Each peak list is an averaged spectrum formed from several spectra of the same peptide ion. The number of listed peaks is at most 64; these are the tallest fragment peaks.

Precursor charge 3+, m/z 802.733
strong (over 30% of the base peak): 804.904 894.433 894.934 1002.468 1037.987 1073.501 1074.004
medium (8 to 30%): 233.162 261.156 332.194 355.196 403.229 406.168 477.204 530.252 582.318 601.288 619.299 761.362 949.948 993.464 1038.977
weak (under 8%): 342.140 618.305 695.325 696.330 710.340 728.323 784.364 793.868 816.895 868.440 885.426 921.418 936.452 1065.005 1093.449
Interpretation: FLAASEPAVSVQLGDHGHLAYSH
ID confidence: strong, 90%
Formula: C108H160N30O33; Theoretical neutral mass: 2405.1764 Da; Residues whose order the peaks leave open: F1-L2, S5-E6, P7-D15, G17-L19, Y21-H23
Fragment assignments:
406.168: y3
477.204: y4
784.364: y7
921.418: y8
894.433: y17++
1002.468: y19++
1037.987: y20++
1073.501: y21++
261.156: b2
332.194: b3
403.229: b4
619.299: b6
885.426: y17-H2O++
949.948: y18-H2O++
993.464: y19-H2O++
1065.005: y21-NH3++
601.288: b6-H2O
868.440: b9-H2O
233.162: a2
355.196: internal-PAVS
582.318: internal-PAVSVQ
894.934: y17++ isotope
1074.004: y21++ isotope

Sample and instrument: This one is from Zea mays. Fragmentation used: CID.